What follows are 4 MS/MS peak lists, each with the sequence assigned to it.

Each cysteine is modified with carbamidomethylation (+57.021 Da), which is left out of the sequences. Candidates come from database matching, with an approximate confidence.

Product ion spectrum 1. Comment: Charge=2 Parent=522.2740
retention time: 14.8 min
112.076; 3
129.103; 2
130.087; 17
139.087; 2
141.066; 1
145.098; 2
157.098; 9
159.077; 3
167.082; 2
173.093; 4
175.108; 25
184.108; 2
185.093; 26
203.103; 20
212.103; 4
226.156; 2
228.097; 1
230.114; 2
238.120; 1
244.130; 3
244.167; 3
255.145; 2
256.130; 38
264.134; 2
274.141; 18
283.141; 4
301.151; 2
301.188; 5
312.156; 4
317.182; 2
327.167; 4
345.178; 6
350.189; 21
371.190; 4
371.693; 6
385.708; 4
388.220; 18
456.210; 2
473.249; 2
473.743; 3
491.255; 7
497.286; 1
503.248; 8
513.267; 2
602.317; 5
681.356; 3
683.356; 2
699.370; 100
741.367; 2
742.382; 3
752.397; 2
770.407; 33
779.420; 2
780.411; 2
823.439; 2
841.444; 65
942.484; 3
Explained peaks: y2 +PK = 244.167; y3 +G = 301.188; y4 +S = 388.220; y5 +D = 503.248; y6 +V = 602.317; y7 +P = 699.370; y7^2 = 350.189; y8 +A = 770.407; y8^2 = 385.708; y9 +A = 841.444; y10 +T = 942.484; b2 +TT = 203.103; b3 +A = 274.141; b4 +A = 345.178; y1-H2O = 129.103; y1-NH3 = 130.087; y2-H2O = 226.156; y4-NH3 = 371.190; y7-H2O = 681.356; y8-H2O = 752.397; y9-H2O = 823.439; b2-H2O = 185.093; b3-H2O = 256.130; b4-H2O = 327.167; a2 = 175.108; a4 = 317.182; prec-H2O^2 = 513.267; int TA-CO = 145.098; int TA = 173.093; int TAA = 244.130; int PVD = 312.156; int PVDSG = 456.210
Interpretation: TTAAPVDSGPK - confident, 99%
Taxon: Homo sapiens | Order not fixed by the main ion series: P10-K11

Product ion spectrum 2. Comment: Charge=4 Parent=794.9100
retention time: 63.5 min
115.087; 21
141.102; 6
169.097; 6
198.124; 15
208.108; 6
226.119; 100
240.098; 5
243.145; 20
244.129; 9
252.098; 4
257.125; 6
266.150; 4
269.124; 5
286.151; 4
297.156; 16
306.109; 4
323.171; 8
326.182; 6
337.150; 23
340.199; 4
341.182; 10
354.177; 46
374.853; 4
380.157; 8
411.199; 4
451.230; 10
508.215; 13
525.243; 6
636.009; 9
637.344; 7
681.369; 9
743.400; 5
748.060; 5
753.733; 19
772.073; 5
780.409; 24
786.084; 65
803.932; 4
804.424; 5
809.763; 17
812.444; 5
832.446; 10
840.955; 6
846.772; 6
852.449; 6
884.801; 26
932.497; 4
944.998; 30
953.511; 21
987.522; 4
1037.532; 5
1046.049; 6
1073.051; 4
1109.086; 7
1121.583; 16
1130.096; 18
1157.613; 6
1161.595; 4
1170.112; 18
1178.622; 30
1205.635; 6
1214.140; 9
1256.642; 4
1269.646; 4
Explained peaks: y2 +PQ = 244.129; y3 +P = 341.182; y6 +PSR = 681.369; y12^2 = 637.344; y15^2 +PPR = 812.444; y16^2 +G = 840.955; y18^2 +PQ = 953.511; y18^3 = 636.009; y20^2 +GQ = 1046.049; y22^2 +PA = 1130.096; y22^3 = 753.733; y23^2 +P = 1178.622; y23^3 = 786.084; y24^2 +A = 1214.140; y24^3 = 809.763; y25^3 +Q = 852.449; y26^3 +P = 884.801; b3 +GNP = 269.124; b5 +QQ = 525.243; y2-H2O = 226.119; y3-H2O = 323.171; y12-NH3 = 1256.642; y15-NH3^2 = 803.932; y16-NH3^2 = 832.446; y18-NH3^2 = 944.998; y20-NH3^2 = 1037.532; y21-NH3^2 = 1073.051; y22-NH3^2 = 1121.583; y23-NH3^2 = 1170.112; y24-NH3^2 = 1205.635; y25-NH3^2 = 1269.646; b3-NH3 = 252.098; b4-NH3 = 380.157; b5-NH3 = 508.215; int AP-CO = 141.102; int AP = 169.097; int QQ = 257.125; int APP = 266.150; int PQA = 297.156; int PQQ = 354.177; int GQPQ = 411.199; int PQQP = 451.230
Interpretation: GNPQQPQAPPAGQPQGPPRPPQGGRPSRPPQ - probable, 90%
Order not fixed by the main ion series: G1-P3, P10-A11, G12-Q13, P14-Q15, P17-R19, P20-R25, P26-R28, P30-Q31

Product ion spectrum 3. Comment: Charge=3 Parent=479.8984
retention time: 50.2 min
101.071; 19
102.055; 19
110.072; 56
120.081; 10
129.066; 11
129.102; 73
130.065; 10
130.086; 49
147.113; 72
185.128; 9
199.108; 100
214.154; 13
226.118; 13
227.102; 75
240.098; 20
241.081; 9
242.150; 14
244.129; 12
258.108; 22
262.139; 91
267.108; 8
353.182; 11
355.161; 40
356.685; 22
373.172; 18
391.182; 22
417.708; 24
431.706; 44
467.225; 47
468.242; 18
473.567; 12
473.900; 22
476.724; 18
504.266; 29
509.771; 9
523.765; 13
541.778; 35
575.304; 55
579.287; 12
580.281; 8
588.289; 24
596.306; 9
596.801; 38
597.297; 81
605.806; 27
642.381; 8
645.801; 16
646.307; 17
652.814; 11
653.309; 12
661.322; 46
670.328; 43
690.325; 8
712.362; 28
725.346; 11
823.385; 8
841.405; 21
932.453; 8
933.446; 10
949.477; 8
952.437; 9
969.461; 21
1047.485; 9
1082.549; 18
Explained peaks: y1 +K = 147.113; y2 +D = 262.139; y3 +E = 391.182; y4 +I = 504.266; y5 +A = 575.304; y6 +H = 712.362; y6^2 = 356.685; y7 +E = 841.405; y8 +Q = 969.461; y9 +L = 1082.549; y9^2 = 541.778; y10^2 +Q = 605.806; y11^2 +E = 670.328; b2 +PE = 227.102; b3 +Q = 355.161; b4 +L = 468.242; b5 +Q = 596.306; b6 +E = 725.346; b7^2 +H = 431.706; b8 +A = 933.446; b8^2 = 467.225; b9^2 +I = 523.765; b10^2 +E = 588.289; b11^2 +D = 645.801; y1-H2O = 129.102; y1-NH3 = 130.086; y2-H2O = 244.129; y3-H2O = 373.172; y8-NH3 = 952.437; y8-NH3^2 = 476.724; y10-H2O^2 = 596.801; y10-NH3^2 = 597.297; y11-H2O^2 = 661.322; a2 = 199.108; prec-H2O^3 = 473.567; prec-NH3^3 = 473.900; int AI = 185.128; int QL-CO = 214.154; int EQ-H2O = 240.098; int QL = 242.150; int EQ = 258.108; int EH = 267.108; Q immonium = 101.071; E immonium = 102.055; H immonium = 110.072; b11^2 isotope = 646.307
Interpretation: PEQLQEHAIEDK isolated at M+1 - probable, 90%
Taxon: Homo sapiens | Order not fixed by the main ion series: none

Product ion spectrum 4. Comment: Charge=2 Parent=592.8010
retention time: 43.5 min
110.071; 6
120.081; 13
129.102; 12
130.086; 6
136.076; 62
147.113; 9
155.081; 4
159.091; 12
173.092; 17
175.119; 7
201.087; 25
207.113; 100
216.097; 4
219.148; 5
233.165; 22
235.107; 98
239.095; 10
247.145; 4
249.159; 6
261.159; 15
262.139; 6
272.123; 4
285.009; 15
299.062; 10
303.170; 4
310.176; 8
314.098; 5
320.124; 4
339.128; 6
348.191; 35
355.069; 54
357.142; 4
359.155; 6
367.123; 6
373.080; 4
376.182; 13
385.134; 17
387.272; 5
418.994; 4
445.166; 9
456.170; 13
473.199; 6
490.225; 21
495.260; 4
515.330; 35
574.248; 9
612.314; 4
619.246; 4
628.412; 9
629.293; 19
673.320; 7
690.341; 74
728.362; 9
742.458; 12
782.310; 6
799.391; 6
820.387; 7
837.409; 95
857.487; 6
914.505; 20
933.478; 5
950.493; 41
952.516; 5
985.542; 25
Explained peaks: y1 +K = 147.113; y2 +D = 262.139; y3 +N = 376.182; y4 +N = 490.225; y6 +VT = 690.341; y7 +F = 837.409; y8 +L = 950.493; b2 +AY = 235.107; b3 +L = 348.191; b4 +F = 495.260; y1-H2O = 129.102; y1-NH3 = 130.086; y3-NH3 = 359.155; y4-NH3 = 473.199; y5-NH3 = 574.248; y6-NH3 = 673.320; y7-NH3 = 820.387; a2 = 207.113; int TN = 216.097; int FV-CO = 219.148; int LF-CO = 233.165; int FV = 247.145; int LF = 261.159; int TNND = 445.166; F immonium = 120.081; Y immonium = 136.076
Interpretation: AYLFVTNNDK - confident, 99%
Taxon: Homo sapiens | Order not fixed by the main ion series: A1-Y2, V5-T6

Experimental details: Organism of origin: Homo sapiens. Fragmentation = HCD.